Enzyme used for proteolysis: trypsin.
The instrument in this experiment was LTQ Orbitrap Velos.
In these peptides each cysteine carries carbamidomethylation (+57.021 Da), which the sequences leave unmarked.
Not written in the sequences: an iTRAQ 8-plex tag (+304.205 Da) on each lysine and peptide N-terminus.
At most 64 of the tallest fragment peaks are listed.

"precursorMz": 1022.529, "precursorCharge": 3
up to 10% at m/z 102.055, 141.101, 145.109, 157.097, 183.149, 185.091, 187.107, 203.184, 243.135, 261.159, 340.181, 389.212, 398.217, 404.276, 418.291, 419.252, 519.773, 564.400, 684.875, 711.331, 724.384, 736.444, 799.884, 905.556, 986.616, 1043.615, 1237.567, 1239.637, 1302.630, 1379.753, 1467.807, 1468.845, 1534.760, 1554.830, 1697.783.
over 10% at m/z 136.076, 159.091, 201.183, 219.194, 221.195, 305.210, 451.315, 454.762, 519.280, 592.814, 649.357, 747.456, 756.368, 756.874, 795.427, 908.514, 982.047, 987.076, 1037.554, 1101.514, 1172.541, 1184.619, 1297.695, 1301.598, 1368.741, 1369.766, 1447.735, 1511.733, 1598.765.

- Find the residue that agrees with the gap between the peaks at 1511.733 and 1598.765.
  The interval measures 87.032 and matches serine (S), residue mass 87.032.

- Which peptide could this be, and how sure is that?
  NFGTALQ[Deamidated]FLAVSPIEADCDM[Oxidation]IK
Estimated confidence: 0.99

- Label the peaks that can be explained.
  * 451.32 = y1
* 564.40 = y2
* 1101.51 = y6
* 1172.54 = y7
* 1301.60 = y8
* 1511.73 = y10
* 756.37 = y10^2
* 1598.77 = y11
* 799.88 = y11^2
* 419.25 = b1
* 724.38 = b4
* 795.43 = b5
* 908.51 = b6
* 1037.55 = b7
* 1184.62 = b8
* 1297.70 = b9
* 1368.74 = b10
* 1467.81 = b11
* 1554.83 = b12
* 1447.74 = y10-CH4SO
* 1534.76 = y11-CH4SO
* 157.10 = internal SP-CO
* 185.09 = internal SP
* 187.11 = internal VS
* 243.14 = internal LQ[Deamidated]
* 261.16 = internal FL
* 102.06 = imm(E)
* 305.21 = intact tag
* 756.87 = y10^2 isotope

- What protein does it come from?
  Annexin (PHATR_44109, B5Y5D4), residues 84 to 105.

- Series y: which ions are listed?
  y1, y2, y6, y7, y8, y10 and y11.

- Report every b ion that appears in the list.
  b1, b4, b5, b6, b7, b8, b9, b10, b11 and b12.